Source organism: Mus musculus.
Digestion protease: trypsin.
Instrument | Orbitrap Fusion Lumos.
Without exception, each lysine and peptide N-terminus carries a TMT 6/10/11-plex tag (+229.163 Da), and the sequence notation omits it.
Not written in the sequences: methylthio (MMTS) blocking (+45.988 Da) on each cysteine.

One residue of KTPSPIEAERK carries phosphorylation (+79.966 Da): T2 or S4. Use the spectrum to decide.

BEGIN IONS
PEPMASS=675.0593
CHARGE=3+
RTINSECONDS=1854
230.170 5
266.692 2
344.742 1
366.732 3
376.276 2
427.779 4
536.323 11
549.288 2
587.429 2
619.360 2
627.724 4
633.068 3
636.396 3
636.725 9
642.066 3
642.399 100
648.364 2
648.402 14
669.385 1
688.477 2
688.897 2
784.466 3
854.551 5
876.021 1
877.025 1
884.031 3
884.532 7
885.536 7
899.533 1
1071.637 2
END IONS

KTPS[Phospho]PIEAERK, modified at S4. A modification at S4 accounts for b2(2+) at 344.742 and b2 at 688.477, whereas one at T2 does not.

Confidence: confident
Fragment annotation: 230.170 is intact tag, 266.692 is y2(2+), 344.742 is b2(2+), 366.732 is y4(2+), 376.276 is y1, 427.779 is b4-98(2+), 536.323 is y7(2+), 587.429 is b1, 619.360 is y9-98(2+), 642.399 is precursor-98(3+), 669.385 is precursor-17(3+), 688.477 is b2, 854.551 is b4-98, 1071.637 is y7